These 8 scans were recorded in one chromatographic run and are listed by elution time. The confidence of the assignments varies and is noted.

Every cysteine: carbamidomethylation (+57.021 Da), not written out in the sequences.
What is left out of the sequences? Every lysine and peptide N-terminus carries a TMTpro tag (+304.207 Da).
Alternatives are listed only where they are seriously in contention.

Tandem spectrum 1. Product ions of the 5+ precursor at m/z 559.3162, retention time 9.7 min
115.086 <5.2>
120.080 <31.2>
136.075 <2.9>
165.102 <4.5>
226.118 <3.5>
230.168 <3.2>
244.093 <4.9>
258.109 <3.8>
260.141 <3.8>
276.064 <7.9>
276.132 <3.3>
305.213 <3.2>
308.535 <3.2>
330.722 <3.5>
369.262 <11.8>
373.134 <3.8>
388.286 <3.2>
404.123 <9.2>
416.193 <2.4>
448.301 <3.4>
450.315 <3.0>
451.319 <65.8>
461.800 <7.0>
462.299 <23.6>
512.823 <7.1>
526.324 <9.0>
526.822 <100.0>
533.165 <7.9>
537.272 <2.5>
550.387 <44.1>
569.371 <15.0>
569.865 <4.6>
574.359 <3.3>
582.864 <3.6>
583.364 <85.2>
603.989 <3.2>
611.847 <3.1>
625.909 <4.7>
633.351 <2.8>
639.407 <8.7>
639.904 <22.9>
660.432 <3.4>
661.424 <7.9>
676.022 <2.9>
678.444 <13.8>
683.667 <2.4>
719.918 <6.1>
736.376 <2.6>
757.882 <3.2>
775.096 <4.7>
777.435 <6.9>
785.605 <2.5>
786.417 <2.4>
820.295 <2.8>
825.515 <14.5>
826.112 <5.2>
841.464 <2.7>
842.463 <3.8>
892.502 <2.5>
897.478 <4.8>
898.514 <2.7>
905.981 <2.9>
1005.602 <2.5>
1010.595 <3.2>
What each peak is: 451.319 = y1 +K; 550.387 = y2 +V; 678.444 = y3 +Q; 825.515 = y4 +F; 757.882 = y9++; 369.262 = b1++ +K; 462.299 = b2++ +W; 526.822 = b3++ +E; 583.364 = b4++ +L; 639.904 = b5++ +I; 719.918 = b6++ +C; 777.435 = b7++ +D; 660.432 = y3-H2O; 661.424 = y3-NH3; 574.359 = b4-H2O++; 897.478 = b9-H2O++; 276.064 = internal-CD; 276.132 = internal-FQ; 120.080 = F immonium; 305.213 = intact tag
First choice: KWELICDQ[+0.9840]ERFQVK (80%); or KWELICDQERFQ[+0.9840]VK (5%)

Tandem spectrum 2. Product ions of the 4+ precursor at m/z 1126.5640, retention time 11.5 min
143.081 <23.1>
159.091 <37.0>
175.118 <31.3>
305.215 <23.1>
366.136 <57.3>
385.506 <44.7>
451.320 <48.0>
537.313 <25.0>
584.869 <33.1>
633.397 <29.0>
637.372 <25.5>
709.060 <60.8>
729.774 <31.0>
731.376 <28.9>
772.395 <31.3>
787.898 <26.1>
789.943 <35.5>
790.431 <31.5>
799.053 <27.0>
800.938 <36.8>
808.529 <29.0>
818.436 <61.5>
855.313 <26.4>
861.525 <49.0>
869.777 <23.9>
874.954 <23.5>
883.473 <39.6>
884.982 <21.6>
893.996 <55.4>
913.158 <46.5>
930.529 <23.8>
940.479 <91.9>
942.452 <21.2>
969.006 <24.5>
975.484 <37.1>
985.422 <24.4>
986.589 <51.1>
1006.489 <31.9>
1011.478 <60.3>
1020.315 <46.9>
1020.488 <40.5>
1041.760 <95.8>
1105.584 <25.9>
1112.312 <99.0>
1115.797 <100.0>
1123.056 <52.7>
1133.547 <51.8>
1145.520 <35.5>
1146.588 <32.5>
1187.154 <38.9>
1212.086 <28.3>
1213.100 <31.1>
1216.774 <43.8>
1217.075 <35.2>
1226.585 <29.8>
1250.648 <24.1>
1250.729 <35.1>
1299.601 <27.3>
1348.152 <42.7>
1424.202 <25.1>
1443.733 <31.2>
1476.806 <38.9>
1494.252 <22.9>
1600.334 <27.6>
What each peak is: 451.320 = y1 +K; 861.525 = y5; 1105.584 = y7 +ED; 789.943 = b9++; 818.436 = b10++ +G; 940.479 = b12++ +ED; 1020.488 = b13++ +C; 1299.601 = b17++; 633.397 = y3-NH3; 893.996 = y14-H2O++; 1011.478 = b13-H2O++; 1217.075 = b16-H2O++; 159.091 = W immonium; 305.215 = intact tag
First choice: KFCAGGSYVGEDCPQWM[+15.9949]VPITISTSEDPNQAK as its M+2 isotope (70%); or KFCAGGSYVGEDCP[+15.9949]QWMVPITISTSEDPNQAK as its M+2 isotope (10%)

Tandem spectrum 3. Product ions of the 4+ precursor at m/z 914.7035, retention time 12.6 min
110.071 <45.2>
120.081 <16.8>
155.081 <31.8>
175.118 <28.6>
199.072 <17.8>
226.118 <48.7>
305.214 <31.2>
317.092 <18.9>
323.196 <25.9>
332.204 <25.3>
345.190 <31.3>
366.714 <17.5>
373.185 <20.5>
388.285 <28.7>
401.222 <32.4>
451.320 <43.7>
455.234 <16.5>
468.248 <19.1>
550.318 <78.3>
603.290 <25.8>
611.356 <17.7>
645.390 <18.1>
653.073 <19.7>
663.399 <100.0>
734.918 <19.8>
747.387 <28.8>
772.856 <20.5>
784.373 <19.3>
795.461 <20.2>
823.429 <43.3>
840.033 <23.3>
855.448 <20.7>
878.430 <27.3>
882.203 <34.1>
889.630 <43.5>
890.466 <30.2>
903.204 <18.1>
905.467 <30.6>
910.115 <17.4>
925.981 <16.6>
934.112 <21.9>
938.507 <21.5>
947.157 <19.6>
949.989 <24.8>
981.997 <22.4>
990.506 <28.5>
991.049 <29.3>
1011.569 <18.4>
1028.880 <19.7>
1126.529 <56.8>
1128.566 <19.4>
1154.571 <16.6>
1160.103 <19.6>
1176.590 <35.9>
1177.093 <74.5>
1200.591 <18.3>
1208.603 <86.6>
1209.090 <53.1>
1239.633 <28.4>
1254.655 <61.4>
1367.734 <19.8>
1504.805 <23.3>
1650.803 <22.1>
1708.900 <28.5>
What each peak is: 175.118 = y1 +R; 938.507 = y7; 1208.603 = y21++; 550.318 = b3 +SGT; 663.399 = b4 +I; 823.429 = b5 +C; 1126.529 = b8 +SSE; 1239.633 = b9 +L; 1011.569 = y8-CH4SO; 1254.655 = y10-CH4SO; 1367.734 = y11-CH4SO; 1504.805 = y12-CH4SO; 1708.900 = y14-CH4SO; 878.430 = y14-NH3++; 1176.590 = y21-CH4SO++; 645.390 = b4-H2O; 226.118 = internal-PGA; 373.185 = internal-PGAF; 110.071 = H immonium; 120.081 = F immonium; 305.214 = intact tag; 1177.093 = y21-CH4SO++ 13C
First choice: SGTICSSELPGAFEAAGFHLNEHLYNM[+15.9949]IIR as its M+1 isotope (30%); or SGTICSSELP[+15.9949]GAFEAAGFHLNEHLYNMIIR as its M+1 isotope (25%)

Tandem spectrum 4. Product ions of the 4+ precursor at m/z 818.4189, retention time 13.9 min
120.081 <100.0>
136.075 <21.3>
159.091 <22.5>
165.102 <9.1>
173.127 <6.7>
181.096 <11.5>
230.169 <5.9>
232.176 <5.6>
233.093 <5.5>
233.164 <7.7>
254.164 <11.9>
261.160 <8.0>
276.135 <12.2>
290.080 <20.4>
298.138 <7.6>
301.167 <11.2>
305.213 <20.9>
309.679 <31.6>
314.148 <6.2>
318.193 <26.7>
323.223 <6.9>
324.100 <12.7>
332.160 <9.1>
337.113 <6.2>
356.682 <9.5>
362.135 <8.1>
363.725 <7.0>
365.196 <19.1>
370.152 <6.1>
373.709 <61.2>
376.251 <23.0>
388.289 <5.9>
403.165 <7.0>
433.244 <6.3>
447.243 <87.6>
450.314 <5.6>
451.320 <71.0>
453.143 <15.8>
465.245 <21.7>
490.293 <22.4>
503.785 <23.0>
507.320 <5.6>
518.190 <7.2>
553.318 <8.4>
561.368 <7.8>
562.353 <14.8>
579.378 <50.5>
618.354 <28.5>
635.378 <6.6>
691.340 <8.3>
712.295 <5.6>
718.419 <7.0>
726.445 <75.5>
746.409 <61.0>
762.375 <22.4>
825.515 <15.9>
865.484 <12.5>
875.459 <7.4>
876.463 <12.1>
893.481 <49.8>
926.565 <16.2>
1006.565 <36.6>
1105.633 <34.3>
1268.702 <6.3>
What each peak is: 451.320 = y1 +K; 579.378 = y2 +Q; 726.445 = y3 +F; 363.725 = y3++; 825.515 = y4 +V; 926.565 = y5 +T; 376.251 = b1 +A; 490.293 = b2 +N; 618.354 = b3 +Q; 746.409 = b4 +Q; 893.481 = b5 +F; 1006.565 = b6 +L; 1105.633 = b7 +V; 1268.702 = b8 +Y; 561.368 = y2-H2O; 562.353 = y2-NH3; 875.459 = b5-H2O; 876.463 = b5-NH3; 718.419 = a4; 865.484 = a5; 233.164 = internal-FL-CO; 261.160 = internal-FL; 276.135 = internal-QF; 290.080 = internal-CE; 324.100 = internal-YC; 403.165 = internal-CEI; 453.143 = internal-YCE; 518.190 = internal-CEID; 120.081 = F immonium; 136.075 = Y immonium; 159.091 = W immonium; 305.213 = intact tag
First choice: ANQQFLVYCEIDGSGNGWTVFQK as its M+1 isotope (98%)
Theoretical neutral mass: 3268.6472 Da | Intensity explained: 63% | Species: Homo sapiens

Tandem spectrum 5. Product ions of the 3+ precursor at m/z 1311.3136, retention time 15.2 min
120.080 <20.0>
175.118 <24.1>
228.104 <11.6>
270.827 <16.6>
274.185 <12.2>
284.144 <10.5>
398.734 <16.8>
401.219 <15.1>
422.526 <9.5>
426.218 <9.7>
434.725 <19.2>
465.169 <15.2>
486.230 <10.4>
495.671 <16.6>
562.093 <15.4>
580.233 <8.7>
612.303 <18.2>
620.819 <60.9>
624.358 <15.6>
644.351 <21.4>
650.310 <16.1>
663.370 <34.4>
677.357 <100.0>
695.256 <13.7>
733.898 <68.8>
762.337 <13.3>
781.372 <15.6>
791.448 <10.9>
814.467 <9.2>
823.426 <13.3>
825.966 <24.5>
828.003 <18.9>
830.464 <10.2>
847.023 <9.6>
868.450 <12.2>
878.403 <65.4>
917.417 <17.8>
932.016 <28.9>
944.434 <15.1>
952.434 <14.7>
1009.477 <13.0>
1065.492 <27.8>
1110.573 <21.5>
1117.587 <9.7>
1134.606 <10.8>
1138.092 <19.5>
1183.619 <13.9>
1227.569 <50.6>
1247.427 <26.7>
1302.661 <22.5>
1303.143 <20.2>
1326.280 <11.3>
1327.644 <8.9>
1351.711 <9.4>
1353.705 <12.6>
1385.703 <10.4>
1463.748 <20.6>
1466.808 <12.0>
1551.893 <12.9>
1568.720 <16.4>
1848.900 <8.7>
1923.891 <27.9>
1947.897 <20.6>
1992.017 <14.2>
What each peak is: 175.118 = y1 +R; 274.185 = y2 +V; 650.310 = y6; 878.403 = y8 +PM; 1227.569 = y11 +YSV; 1568.720 = y15; 868.450 = b4; 434.725 = b4++; 1183.619 = b7 +LMA; 620.819 = b8++ +G; 1353.705 = b9 +I; 677.357 = b9++; 1466.808 = b10 +I; 733.898 = b10++; 825.966 = b12++ +IA; 1117.587 = b17++; 1303.143 = b21++; 426.218 = b4-NH3++; 612.303 = b8-NH3++; 1992.017 = b15-NH3
First choice: YREDLMAGIIIAGWDPQEGGQVYSVPMGGMMVR as its M+1 isotope (90%)
Theoretical neutral mass: 3929.9261 Da | Intensity explained: 45% | Species: Homo sapiens

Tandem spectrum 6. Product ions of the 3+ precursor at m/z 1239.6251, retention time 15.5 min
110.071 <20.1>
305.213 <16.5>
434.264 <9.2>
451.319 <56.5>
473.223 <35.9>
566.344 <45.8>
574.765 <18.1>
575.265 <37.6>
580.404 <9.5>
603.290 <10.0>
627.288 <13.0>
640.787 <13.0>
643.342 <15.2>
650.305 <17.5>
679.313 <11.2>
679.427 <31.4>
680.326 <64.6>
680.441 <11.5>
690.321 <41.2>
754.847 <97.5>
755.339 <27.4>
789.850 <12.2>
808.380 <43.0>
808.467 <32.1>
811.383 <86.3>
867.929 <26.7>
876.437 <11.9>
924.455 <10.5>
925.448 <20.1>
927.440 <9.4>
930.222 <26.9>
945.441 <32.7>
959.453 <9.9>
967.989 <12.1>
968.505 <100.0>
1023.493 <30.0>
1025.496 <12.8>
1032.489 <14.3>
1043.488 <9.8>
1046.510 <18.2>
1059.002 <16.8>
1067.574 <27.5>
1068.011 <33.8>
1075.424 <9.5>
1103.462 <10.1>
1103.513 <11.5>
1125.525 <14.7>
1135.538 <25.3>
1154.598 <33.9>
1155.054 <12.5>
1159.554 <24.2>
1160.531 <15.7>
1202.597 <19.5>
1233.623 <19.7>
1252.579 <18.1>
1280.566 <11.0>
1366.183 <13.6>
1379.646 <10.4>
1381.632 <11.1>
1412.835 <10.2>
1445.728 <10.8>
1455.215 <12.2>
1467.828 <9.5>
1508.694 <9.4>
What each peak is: 451.319 = y1 +K; 566.344 = y2 +D; 679.427 = y3 +I; 808.467 = y4 +E; 968.505 = y5 +C; 1067.574 = y6 +V; 1154.598 = y7 +S; 434.264 = b1 +E; 680.326 = b3 +MD; 808.380 = b4 +Q; 945.441 = b5 +H; 473.223 = b5++; 575.265 = b7++ +FG; 1280.566 = b8 +M; 640.787 = b8++; 1379.646 = b9 +V; 690.321 = b9++; 1508.694 = b10 +E; 754.847 = b10++; 811.383 = b11++ +L; 867.929 = b12++ +L; 1032.489 = b15++ +NNT; 1068.011 = b16++ +A; 1445.728 = y23-H2O++; 927.440 = b5-H2O; 1023.493 = b15-H2O++; 1059.002 = b16-H2O++; 1159.554 = b18-H2O++; 1366.183 = b22-NH3++; 1252.579 = a8; 1233.623 = parent-NH3+++; 110.071 = H immonium; 305.213 = intact tag
First choice: EMDQHFGMVELLNNTANSLLSVCEIDK as its M+1 isotope (95%)
Theoretical neutral mass: 3714.8552 Da | Intensity explained: 71% | Species: Homo sapiens

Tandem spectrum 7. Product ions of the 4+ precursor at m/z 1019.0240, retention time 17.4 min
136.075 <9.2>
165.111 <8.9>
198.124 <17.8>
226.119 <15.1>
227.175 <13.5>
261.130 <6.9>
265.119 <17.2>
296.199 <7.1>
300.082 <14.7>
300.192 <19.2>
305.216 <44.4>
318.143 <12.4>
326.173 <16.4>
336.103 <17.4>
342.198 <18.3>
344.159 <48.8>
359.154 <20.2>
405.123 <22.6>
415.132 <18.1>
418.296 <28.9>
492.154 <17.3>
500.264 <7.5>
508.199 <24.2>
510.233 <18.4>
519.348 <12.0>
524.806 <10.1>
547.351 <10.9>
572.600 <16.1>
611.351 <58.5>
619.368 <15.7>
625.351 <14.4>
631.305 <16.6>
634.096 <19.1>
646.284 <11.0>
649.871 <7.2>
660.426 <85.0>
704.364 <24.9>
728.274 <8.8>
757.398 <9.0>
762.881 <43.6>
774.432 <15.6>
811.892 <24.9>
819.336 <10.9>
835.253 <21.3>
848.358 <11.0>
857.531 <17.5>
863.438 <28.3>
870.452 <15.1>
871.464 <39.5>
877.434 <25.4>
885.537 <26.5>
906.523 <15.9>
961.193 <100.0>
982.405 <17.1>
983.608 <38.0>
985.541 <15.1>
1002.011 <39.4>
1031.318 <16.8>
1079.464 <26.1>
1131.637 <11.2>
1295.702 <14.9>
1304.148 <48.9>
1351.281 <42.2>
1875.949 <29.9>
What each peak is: 611.351 = y2 +CK; 871.464 = y4 +PY; 418.296 = b1 +L; 660.426 = b3 +EL; 885.537 = b5 +PQ; 757.398 = y3-NH3; 1131.637 = b7-H2O; 519.348 = a2; 300.192 = internal-SLV; 405.123 = internal-SDSD; 136.075 = Y immonium; 305.216 = intact tag
First choice: LELPQYTSSDSDVESPYTLIDSLVLMPYCK as its M+1 isotope (60%)

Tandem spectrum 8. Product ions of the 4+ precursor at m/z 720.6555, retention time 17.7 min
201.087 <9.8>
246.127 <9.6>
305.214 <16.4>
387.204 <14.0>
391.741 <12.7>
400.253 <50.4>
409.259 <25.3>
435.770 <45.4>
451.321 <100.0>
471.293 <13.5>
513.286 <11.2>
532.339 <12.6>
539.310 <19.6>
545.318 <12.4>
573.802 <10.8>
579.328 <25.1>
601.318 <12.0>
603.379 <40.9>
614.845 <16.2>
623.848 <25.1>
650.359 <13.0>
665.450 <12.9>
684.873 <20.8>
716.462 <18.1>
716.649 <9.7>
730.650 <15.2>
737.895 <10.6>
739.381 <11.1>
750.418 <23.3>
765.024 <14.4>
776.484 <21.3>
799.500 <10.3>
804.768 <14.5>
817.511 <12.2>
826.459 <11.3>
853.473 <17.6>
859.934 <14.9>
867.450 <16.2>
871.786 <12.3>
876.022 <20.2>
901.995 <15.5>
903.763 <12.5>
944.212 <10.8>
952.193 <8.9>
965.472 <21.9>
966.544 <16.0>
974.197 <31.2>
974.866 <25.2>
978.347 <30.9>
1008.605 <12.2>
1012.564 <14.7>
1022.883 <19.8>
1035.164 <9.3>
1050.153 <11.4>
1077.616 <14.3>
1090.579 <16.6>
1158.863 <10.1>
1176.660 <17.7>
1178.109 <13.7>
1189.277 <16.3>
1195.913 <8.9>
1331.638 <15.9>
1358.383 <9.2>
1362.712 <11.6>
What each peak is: 451.321 = y1 +K; 665.450 = y3 +TI; 1008.605 = y6 +VDE; 1077.616 = y7 +S[-18.0106]; 539.310 = y7++; 1176.660 = y8 +V; 532.339 = b2 +IN; 603.379 = b3 +A; 716.462 = b4 +L; 817.511 = b5 +T; 776.484 = y4-H2O; 799.500 = b5-H2O; 387.204 = internal-CLI; 305.214 = intact tag
First choice: INALTAASEAACLIVS[-18.0106]VDETIK (10%); or INALT[-18.0106]AASEAACLIVSVDETIK (10%); or INALTAASEAACLIVSVDE[-18.0106]TIK (5%); or INALTAAS[-18.0106]EAACLIVSVDETIK (5%)

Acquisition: Derived from Homo sapiens. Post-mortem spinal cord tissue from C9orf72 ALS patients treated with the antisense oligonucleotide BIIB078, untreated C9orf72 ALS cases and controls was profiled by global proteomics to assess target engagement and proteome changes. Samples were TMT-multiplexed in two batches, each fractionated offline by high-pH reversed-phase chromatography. The sample: run type: fraction series; material: spinal cord tissue; extract: high-pH reversed-phase peptide fraction; fraction: 06. Proteolysis was carried out with trypsin. Spectra were recorded on Orbitrap Astral using HCD fragmentation.